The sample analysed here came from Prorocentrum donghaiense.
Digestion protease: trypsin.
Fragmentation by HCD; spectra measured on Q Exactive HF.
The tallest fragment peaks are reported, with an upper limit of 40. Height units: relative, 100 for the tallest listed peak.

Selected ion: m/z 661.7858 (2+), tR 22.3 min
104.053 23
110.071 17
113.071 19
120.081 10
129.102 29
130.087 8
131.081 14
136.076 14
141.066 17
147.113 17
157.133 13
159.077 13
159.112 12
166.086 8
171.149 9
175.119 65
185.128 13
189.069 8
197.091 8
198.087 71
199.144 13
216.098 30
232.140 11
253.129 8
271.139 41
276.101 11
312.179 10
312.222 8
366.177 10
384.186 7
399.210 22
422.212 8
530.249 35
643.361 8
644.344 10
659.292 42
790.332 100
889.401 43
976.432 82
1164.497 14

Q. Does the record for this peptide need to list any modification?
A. The answer is no.

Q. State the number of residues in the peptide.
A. Its length is 12 residues.

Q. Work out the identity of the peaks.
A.
m/z 790.332: y6
m/z 976.432: y8
m/z 198.087: b3-H2O
m/z 175.119: y1
m/z 889.401: y7
m/z 659.292: y5
m/z 530.249: y4
m/z 216.098: b3
m/z 104.053: M immonium
m/z 399.210: y3
m/z 141.066: b2-H2O
m/z 110.071: H immonium
m/z 1164.497: y10
m/z 131.081: a2
m/z 159.077: b2
m/z 276.101: int(GMS)
m/z 312.179: y2
m/z 189.069: int(GM)

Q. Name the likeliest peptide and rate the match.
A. GTGMSVMEMSHR
How sure: 99%

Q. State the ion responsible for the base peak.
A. mz=790.332; ion=y6; description=the last 6 residues (MEMSHR), charge 1+